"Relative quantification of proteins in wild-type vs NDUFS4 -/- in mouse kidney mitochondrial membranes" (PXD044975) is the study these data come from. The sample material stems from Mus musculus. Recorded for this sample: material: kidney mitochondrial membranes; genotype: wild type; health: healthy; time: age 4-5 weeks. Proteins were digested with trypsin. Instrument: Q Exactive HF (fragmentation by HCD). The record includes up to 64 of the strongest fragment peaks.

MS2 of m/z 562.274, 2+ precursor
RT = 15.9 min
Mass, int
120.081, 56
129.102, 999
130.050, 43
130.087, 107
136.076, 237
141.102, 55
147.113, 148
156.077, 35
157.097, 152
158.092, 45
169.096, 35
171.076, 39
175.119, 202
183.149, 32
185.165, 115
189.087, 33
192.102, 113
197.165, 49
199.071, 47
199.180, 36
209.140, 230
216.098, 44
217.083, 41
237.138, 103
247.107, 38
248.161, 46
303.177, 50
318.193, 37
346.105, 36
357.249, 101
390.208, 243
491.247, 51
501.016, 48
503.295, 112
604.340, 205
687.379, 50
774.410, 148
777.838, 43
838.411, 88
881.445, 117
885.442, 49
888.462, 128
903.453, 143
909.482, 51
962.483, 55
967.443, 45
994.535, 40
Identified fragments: {"175.119": "y1 +R", "303.177": "y2 +Q", "390.208": "y3 +S", "503.295": "y4 +L", "604.340": "y5 +T", "838.411": "y7 +SM(+15.99)", "967.443": "y8 +E", "157.097": "b2 +GV", "158.092": "y1-NH3", "687.379": "y6-CH4SO", "774.410": "y7-CH4SO", "903.453": "y8-CH4SO", "129.102": "a2", "189.087": "internal ES-CO", "199.071": "internal ES-H2O", "216.098": "internal SQ", "217.083": "internal ES"}
Best hit: GVESM(+15.99)TLSQR (0.99)
Chemical formula: C44H78N14O18S | Calculated monoisotopic mass: 1122.5339 Da | Share of listed intensity explained: 54% | Backbone bonds with an ion: 7 of 9 | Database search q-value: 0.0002 | Measured neutral mass: 1122.533 Da